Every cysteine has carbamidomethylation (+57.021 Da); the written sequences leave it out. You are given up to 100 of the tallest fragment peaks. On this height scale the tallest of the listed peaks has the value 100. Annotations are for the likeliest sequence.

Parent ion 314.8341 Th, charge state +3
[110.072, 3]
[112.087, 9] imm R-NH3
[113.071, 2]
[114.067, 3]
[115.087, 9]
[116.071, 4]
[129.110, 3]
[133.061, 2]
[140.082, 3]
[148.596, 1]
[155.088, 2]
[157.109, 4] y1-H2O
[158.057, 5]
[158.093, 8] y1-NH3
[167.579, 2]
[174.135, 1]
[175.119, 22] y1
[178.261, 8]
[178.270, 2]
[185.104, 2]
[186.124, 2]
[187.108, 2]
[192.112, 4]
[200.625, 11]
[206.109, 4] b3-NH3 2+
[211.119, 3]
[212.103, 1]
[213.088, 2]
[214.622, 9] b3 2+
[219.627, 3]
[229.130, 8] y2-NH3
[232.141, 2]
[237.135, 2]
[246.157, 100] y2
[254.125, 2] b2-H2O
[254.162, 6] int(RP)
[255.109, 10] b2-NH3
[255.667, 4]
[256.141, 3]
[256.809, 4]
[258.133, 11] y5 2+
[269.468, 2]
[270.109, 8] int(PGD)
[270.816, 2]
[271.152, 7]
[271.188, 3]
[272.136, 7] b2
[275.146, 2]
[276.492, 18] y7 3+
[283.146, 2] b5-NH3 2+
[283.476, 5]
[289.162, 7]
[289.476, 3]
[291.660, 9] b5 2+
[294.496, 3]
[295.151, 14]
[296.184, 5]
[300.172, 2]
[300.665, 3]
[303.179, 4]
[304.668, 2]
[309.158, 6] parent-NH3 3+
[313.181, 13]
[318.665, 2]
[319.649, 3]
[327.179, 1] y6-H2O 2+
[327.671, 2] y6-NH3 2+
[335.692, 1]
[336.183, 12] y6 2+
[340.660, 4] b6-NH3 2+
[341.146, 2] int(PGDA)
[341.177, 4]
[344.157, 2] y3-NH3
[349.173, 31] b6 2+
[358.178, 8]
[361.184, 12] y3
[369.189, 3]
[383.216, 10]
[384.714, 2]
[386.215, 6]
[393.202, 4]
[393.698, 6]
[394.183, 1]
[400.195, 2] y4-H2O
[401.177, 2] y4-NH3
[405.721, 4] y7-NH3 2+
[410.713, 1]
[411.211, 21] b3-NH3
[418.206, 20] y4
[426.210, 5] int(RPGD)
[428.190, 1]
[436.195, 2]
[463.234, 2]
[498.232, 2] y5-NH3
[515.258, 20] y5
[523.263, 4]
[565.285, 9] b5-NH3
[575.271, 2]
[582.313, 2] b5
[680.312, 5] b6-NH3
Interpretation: DRRPGDAR (confident, 98%)
Mods: none; Monoisotopic mass: 941.4791 Da; Error: +1.4 ppm; Cleavages seen: 7 of 7; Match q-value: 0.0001; Species: Rhizobium etli; Measured neutral mass: 941.480 Da

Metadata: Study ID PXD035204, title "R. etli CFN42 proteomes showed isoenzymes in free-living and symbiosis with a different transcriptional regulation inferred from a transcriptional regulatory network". The sample under study is from Rhizobium etli CFN 42. The sample: strain: CFN42; material: free-living cells; setting: free-living culture; time: 6 h growth; medium: minimal medium with ammonium chloride and succinate. For digestion, trypsin was used. The spectra come from LTQ, and fragmentation was by HCD.